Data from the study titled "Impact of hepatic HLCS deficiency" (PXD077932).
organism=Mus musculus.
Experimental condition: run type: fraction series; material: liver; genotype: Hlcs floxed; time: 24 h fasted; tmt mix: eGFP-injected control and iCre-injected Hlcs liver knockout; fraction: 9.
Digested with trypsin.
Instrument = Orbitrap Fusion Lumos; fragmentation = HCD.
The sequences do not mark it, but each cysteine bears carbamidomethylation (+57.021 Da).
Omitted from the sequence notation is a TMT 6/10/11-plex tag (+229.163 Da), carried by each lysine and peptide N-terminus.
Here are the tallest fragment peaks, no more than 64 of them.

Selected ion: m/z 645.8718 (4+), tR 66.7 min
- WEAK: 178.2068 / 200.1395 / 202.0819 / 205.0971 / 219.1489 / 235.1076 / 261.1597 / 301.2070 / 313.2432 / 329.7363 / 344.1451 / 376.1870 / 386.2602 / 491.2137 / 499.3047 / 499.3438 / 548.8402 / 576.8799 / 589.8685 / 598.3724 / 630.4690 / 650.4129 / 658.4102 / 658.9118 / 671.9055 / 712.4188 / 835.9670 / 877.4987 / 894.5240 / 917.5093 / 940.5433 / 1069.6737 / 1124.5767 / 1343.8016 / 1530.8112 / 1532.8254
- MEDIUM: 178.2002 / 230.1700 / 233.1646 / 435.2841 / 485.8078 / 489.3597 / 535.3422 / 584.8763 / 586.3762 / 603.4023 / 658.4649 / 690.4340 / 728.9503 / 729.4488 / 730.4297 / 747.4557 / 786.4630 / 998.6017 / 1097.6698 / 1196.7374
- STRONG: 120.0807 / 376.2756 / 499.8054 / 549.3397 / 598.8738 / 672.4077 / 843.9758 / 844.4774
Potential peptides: {"AKPNEVVFLDDFGSNLK": "99%"}
Calculated mass: 2579.4568 Da; Error: +0.5 ppm; Share of listed intensity explained: 88%; Cleavages seen: 15 of 16; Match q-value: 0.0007; Organism: Mus musculus; Precursor neutral mass: 2579.458 Da; Residues whose order the peaks leave open: P3-N4
Fragment annotation: F immonium at 120.0807, int SN at 202.0819, int FG at 205.0971, intact tag at 230.1700, int FL-CO at 233.1646, int FL at 261.1597, b(1) at 301.2070, b(2)^2+ at 329.7363, int LDD at 344.1451, int FLD at 376.1870, y(1) at 376.2756, b(4)^2+ at 435.2841, y(2) at 489.3597, int FLDD at 491.2137, b(5)^2+ at 499.8054, b(6)^2+ at 549.3397, y(3)-NH3 at 586.3762, b(7)-H2O^2+ at 589.8685, b(7)^2+ at 598.8738, y(3) at 603.4023, a(2) at 630.4690, b(2) at 658.4649, b(8)^2+ at 672.4077, y(4) at 690.4340, b(9)^2+ at 728.9503, y(5)-H2O at 729.4488, y(5)-NH3 at 730.4297, y(5) at 747.4557, b(10)^2+ at 786.4630, b(11)^2+ at 843.9758, b(11)^2+ iso1 at 844.4774, y(6)-NH3 at 877.4987, y(6) at 894.5240, b(12)^2+ at 917.5093, b(5) at 998.6017, a(6) at 1069.6737, b(6) at 1097.6698, y(8) at 1124.5767, b(7) at 1196.7374, b(8) at 1343.8016